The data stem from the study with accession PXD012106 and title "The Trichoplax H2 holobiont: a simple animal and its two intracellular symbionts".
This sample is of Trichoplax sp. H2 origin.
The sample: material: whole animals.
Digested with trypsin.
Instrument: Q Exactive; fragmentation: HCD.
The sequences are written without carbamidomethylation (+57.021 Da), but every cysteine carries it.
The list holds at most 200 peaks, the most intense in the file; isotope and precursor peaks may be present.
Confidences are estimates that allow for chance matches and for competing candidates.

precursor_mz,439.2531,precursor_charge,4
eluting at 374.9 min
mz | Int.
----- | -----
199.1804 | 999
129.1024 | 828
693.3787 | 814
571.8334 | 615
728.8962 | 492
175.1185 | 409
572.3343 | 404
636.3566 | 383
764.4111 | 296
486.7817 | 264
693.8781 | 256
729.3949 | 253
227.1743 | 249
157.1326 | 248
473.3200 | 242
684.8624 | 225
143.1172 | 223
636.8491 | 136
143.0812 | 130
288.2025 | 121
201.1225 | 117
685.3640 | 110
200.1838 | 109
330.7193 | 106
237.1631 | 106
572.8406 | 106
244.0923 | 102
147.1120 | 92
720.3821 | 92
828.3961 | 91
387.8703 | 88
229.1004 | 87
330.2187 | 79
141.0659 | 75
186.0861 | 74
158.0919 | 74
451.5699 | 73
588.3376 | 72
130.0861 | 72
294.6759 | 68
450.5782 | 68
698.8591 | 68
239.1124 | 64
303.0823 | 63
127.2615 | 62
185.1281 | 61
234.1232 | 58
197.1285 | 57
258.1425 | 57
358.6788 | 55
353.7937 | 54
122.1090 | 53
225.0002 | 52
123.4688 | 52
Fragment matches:
m/z 143.0812: int. AA
m/z 157.1326: int. LA-CO
m/z 158.0919: y1-NH3
m/z 175.1185: y1
m/z 185.1281: int. LA
m/z 186.0861: int. AN
m/z 199.1804: a2
m/z 200.1838: a2 M+1
m/z 227.1743: b2
m/z 237.1631: y4^2
m/z 244.0923: int. NE
m/z 288.2025: y2
m/z 294.6759: y5^2
m/z 473.3200: y4
m/z 486.7817: y8^2
m/z 571.8334: y10^2
m/z 572.3343: y10^2 M+1
m/z 572.8406: y10^2 M+2
m/z 636.3566: y11^2
m/z 684.8624: y12-NH3^2
m/z 685.3640: y12-NH3^2 M+1
m/z 693.3787: y12^2
m/z 693.8781: y12^2 M+1
m/z 720.3821: y13-NH3^2
m/z 728.8962: y13^2
m/z 729.3949: y13^2 M+1
m/z 764.4111: y14^2
Rank 1: LLAANEGIIRDDGKLR
Match confidence: 99%
Could also be: nothing close
Modified residues: none; Molecular formula: C75H132N24O24; Theoretical neutral mass: 1752.9846 Da; Precursor error: -0.8 ppm; Intensity explained: 72%; Bonds covered: 10 of 15; Protein: Fumarylacetoacetase (TRIADDRAFT_49733, B3RHY9); Protein positions: 88-103; Residues whose order the peaks leave open: G7-I8, I9-D11, G13-K14